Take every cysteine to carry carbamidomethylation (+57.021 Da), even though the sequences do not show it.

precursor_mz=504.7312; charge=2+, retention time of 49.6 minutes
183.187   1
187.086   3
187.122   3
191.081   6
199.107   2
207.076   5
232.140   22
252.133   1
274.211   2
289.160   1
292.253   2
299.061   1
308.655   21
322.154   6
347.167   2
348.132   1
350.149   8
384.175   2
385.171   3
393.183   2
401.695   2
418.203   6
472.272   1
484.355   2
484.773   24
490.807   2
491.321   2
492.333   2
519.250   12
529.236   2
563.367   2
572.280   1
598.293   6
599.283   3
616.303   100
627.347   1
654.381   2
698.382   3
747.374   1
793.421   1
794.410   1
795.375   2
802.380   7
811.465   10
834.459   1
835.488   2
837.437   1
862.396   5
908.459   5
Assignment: [Carbamyl]-YWPTADGR (confidence 0.99)
PTMs: carbamylation on the N-terminus; Formula: C45H61N13O14; Precursor error: +1.7 ppm; Explained intensity: 62%; Species: Homo sapiens; Precursor neutral mass: 1007.448 Da
What each peak is: 616.303 [y6], 232.140 [y2], 308.655 [y6^2], 519.250 [y5], 802.380 [y7], 418.203 [y4], 598.293 [y6-H2O], 207.076 [b1], 385.171 [internal PTAD], 199.107 [internal PT], 401.695 [y7^2], 347.167 [y3], 393.183 [y7-NH3^2]

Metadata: The sample was sourced from Homo sapiens. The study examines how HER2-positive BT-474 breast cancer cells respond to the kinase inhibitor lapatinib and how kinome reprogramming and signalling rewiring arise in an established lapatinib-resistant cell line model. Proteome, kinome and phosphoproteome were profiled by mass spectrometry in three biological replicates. BT-474 cell lysates digested; full proteome fractionated by hydrophilic strong anion exchange (24 fractions) and phosphopeptides enriched and fractionated (4 fractions); LC-MS/MS on a Q Exactive. Experimental condition: strain: BT-474; material: cultured breast cancer cells; extract: full proteome, hydrophilic strong anion exchange fractionation; fraction: 15. The sample was digested using trypsin. MS2 fragmentation method: HCD.